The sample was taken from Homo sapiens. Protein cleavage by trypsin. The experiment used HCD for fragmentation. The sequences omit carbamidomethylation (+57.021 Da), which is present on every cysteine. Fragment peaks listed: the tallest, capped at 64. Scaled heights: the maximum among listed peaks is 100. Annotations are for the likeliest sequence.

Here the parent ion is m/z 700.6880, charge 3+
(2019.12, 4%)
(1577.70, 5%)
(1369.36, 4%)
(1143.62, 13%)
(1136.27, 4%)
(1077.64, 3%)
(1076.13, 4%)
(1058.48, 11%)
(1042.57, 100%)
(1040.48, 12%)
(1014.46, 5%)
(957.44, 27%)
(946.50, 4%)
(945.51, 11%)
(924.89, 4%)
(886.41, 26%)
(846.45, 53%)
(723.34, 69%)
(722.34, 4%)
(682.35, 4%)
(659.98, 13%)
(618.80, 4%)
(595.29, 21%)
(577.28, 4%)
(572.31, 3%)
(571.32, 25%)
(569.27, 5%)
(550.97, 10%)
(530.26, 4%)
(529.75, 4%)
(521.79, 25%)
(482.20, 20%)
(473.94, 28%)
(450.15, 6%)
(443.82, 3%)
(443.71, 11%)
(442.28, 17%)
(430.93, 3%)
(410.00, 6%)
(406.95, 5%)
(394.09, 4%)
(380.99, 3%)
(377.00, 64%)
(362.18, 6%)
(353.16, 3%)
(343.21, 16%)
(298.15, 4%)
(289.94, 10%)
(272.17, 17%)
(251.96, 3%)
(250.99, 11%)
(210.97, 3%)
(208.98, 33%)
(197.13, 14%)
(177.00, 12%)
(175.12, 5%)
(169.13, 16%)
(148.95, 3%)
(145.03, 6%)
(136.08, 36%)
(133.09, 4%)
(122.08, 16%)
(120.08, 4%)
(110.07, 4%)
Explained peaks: 175.12 y1 +R | 272.17 y2 +P | 343.21 y3 +A | 442.28 y4 +V | 571.32 y5 +E | 846.45 y7 +FQ | 945.51 y8 +V | 1042.57 y9 +P | 521.79 y9²⁺ | 1143.62 y10 +T | 572.31 y10²⁺ | 353.16 b3 +HSQ | 482.20 b4 +E | 595.29 b5 +L | 298.15 b5²⁺ | 723.34 b6 +Q | 362.18 b6²⁺ | 886.41 b7 +Y | 443.71 b7²⁺ | 957.44 b8 +A | 1058.48 b9 +T | 529.75 b9²⁺ | 682.35 y6-NH3 | 577.28 b5-H2O | 1040.48 b9-H2O | 569.27 b10-H2O²⁺ | 618.80 b11-H2O²⁺ | 169.13 internal PV-CO | 197.13 internal PV | 110.07 Imm-H | 120.08 Imm-F | 136.08 Imm-Y
Top hit: HSQELQYATPVFQEVAPR [0.99]
Mass error: -0.7 ppm
Bond coverage: 14 of 17
From protein: Allergin-1 (MILR1, Q7Z6M3)
Location: 307-324
Precursor neutral mass: 2099.042 Da
Residues the ladder does not order: H1-Q3, F12-Q13